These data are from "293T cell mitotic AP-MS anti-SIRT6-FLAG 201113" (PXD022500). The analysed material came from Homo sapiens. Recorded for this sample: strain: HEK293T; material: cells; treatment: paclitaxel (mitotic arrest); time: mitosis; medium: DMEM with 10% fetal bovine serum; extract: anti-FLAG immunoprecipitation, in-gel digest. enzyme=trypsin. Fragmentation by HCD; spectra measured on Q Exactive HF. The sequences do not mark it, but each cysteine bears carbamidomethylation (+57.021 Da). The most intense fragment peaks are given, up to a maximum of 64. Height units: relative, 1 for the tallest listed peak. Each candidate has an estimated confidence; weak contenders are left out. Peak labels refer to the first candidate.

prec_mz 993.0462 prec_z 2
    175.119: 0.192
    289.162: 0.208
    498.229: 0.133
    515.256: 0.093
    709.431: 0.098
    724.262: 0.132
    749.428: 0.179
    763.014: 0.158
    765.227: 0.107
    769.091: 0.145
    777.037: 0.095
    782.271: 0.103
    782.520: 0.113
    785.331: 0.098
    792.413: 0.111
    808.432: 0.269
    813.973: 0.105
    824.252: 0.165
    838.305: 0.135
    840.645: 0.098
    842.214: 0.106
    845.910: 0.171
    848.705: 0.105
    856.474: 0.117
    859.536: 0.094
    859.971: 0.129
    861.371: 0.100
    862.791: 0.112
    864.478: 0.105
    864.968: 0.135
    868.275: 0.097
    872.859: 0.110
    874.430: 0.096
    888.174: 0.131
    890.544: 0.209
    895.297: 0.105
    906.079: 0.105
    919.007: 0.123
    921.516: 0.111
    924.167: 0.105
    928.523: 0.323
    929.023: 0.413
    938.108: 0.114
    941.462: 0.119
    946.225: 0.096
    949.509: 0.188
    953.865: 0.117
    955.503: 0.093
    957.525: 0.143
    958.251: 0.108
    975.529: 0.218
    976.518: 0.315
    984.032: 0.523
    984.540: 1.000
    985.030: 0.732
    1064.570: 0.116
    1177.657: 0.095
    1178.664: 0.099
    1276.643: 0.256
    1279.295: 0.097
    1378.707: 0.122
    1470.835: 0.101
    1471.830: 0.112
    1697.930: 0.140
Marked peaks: 175.119 [y1 +R] | 289.162 [y2 +N] | 515.256 [y4 +PE] | 808.432 [y7 +PPV] | 921.516 [y8 +I] | 1276.643 [y11 +PEE] | 864.478 [y15(2+)] | 928.523 [y16(2+) +K] | 709.431 [b6] | 1064.570 [b9 +PEE] | 1177.657 [b10 +I] | 1470.835 [b13 +PPV] | 498.229 [y4-NH3] | 984.032 [precursor-H2O(2+)] | 984.540 [precursor-NH3(2+)] | 929.023 [y16(2+) M+1] | 1178.664 [b10 M+1] | 1471.830 [b13 M+1]
ID: EKPVVRPEEIPPVPENR (0.99)
Chemical formula: C88H145N25O27
Theoretical neutral mass: 1984.0742 Da
Error: +1.8 ppm
Bond coverage: 8 of 16
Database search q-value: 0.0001
Species: Homo sapiens
Neutral mass: 1984.078 Da
Order not shown by the fragments: P3-R6, P7-E9, P11-V13, P14-E15